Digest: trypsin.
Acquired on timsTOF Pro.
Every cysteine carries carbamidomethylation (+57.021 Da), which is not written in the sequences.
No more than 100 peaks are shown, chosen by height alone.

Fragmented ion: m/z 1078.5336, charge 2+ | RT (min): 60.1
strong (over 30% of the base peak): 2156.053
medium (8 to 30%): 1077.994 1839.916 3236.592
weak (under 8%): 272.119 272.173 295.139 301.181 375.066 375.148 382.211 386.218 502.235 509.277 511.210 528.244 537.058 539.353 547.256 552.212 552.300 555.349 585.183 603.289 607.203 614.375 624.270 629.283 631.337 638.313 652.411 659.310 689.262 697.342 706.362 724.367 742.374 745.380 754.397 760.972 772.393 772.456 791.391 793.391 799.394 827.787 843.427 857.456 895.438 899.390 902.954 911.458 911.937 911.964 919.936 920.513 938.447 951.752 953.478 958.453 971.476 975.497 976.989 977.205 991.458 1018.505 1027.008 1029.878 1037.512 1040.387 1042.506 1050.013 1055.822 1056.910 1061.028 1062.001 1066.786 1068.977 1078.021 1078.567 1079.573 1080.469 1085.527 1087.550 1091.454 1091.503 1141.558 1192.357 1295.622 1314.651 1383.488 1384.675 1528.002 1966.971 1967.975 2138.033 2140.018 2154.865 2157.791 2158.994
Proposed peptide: STQPNTLTDINQALGTDNPR, probability 90%
Modifications: none
Chemical formula: C88H146N28O35
Error: +1.0 ppm
Share of listed intensity explained: 53%
Cleavages seen: 11 of 19
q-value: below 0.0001
Neutral mass: 2155.053 Da
Assignments:
* 272.173 = y2
* 386.218 = y3
* 511.210 = b5-17
* 528.244 = b5
* 629.283 = b6
* 659.310 = y6
* 724.367 = b7-18
* 742.374 = b7
* 772.393 = y7
* 843.427 = b8
* 911.458 = y17-18^2+
* 911.964 = y17-18^2+ isotope
* 953.478 = y9-18
* 958.453 = b9
* 1085.527 = y10
* 1295.622 = b12-18
* 1384.675 = b13
* 1839.916 = y17
* 2156.053 = p